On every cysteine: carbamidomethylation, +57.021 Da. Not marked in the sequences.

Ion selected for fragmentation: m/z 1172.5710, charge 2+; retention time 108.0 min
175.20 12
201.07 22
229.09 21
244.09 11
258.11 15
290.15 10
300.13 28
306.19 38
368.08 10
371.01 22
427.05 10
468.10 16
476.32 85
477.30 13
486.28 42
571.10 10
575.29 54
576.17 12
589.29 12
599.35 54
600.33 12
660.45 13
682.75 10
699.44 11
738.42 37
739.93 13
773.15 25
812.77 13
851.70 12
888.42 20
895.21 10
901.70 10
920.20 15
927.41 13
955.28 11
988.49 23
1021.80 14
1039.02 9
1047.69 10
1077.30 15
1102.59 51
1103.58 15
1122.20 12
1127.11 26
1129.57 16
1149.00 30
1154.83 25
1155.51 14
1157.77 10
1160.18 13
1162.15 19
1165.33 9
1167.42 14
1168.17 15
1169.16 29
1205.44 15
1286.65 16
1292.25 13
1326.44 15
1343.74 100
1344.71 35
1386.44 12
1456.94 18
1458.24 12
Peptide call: DIAADLCEIGLANSYYVGLMR, probability 99%
Mods: only the fixed ones
Chemical formula: C102H162N26O33S2
Calculated mass: 2343.1239 Da
Precursor mass error: +1.5 ppm
Explained intensity: 52%
Bond coverage: 14 of 20
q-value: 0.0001
Measured neutral mass: 2343.127 Da
Stretches of unproven order: D1-I2, A4-D5, C7-E8, L11-A12, S14-Y15, G18-L19
Marked peaks:
- y1+, 175.20
- a2+, 201.07
- b2+, 229.09
- b3+, 300.13
- y2+, 306.19
- y4+, 476.32
- y4+ isotope, 477.30
- b5+, 486.28
- y5+, 575.29
- y5+ isotope, 576.17
- b6+, 599.35
- b6+ isotope, 600.33
- y6+, 738.42
- b8+, 888.42
- y8+, 988.49
- y9+, 1102.59
- y9+ isotope, 1103.58
- y11+, 1286.65
- y12+, 1343.74
- y12+ isotope, 1344.71

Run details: The material is from Methylorubrum extorquens PA1. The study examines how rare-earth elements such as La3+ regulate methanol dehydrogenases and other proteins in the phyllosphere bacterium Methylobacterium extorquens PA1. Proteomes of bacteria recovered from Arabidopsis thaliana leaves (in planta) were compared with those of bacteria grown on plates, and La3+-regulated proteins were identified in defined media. Conditions of this sample: strain: PA1; material: bacterial cells. Protein digestion was performed with trypsin. The peptide ions were fragmented by HCD; the mass spectrometer was Orbitrap Fusion. Fragment m/z values are accurate only to about 0.5.